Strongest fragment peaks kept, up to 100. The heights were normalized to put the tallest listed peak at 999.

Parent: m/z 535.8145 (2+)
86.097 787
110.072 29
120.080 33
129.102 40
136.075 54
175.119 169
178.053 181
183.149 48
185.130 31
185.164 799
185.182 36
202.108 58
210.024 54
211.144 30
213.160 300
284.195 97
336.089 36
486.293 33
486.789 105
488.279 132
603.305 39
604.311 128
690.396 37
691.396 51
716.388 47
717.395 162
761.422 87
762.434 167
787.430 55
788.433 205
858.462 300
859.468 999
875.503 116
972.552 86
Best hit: VIAALDLAER (confidence 99%)
Mods: none | Calculated mass: 1069.6132 Da | Precursor error: +1.2 ppm | Explained intensity: 49% | Bond coverage: 6 of 9 | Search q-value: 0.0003 | Protein match: biotin carboxylase (RAM_21220, A0A9R0NY31) | Location: 1356-1365 | Neutral mass: 1069.614 Da | Stretches of unproven order: V1-I2, L7-E9
Peak identities:
y1 +R	175.119
y4 +LAE	488.279
y5 +D	603.305
y6 +L	716.388
y7 +A	787.430
y8 +A	858.462
b2 +VI	213.160
b3 +A	284.195
a2	185.164
immonium L/I	86.097

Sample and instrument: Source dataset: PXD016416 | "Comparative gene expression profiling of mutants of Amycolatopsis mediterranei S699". Material from Amycolatopsis mediterranei S699 was analysed. The sample: material: cells. Enzymatic digestion was performed using trypsin. Analysis was carried out on Q Exactive.